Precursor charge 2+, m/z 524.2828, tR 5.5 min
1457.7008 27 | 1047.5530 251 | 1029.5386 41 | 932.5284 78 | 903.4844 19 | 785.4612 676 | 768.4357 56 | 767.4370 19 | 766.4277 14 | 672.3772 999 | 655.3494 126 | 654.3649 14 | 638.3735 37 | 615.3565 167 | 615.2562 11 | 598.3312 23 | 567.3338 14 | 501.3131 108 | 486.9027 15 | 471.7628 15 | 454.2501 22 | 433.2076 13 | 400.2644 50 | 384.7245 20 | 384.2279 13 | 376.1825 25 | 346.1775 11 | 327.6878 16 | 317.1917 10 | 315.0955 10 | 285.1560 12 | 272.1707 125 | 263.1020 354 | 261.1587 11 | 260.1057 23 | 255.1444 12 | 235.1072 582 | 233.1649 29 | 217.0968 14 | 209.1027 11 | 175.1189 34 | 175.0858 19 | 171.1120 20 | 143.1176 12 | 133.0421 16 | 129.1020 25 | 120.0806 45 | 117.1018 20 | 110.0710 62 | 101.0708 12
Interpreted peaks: y1 +R (175.12), y2 +P (272.17), y3 +K (400.26), y4 +T (501.31), y5 +N (615.36), y6 +G (672.38), y7 +L (785.46), y8 +F (932.53), b2 +DF (263.10), b3 +L (376.18), b4 +G (433.21), y2-NH3 (255.14), y5-NH3 (598.33), y6-H2O (654.36), y6-NH3 (655.35), y6-H2O^2 (327.69), y7-NH3 (768.44), y7-H2O^2 (384.23), y7-NH3^2 (384.72), a2 (235.11), parent (1047.55), LG-CO internal (143.12), LG internal (171.11), FL-CO internal (233.16), FL internal (261.16), LGN internal (285.16), imm(F) (120.08)
Assignment: DFLGNTKPR
ID confidence: 99%
Formula: C46H74N14O14
Mass error: +0.1 ppm
Bonds covered: 8 of 8
Observed mass: 1046.551 Da
Residues the ladder does not order: none

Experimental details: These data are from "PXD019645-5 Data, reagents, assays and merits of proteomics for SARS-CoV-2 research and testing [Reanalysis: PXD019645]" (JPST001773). The peptides come from proteins digested with trypsin. Analysis was carried out on Orbitrap Fusion Lumos.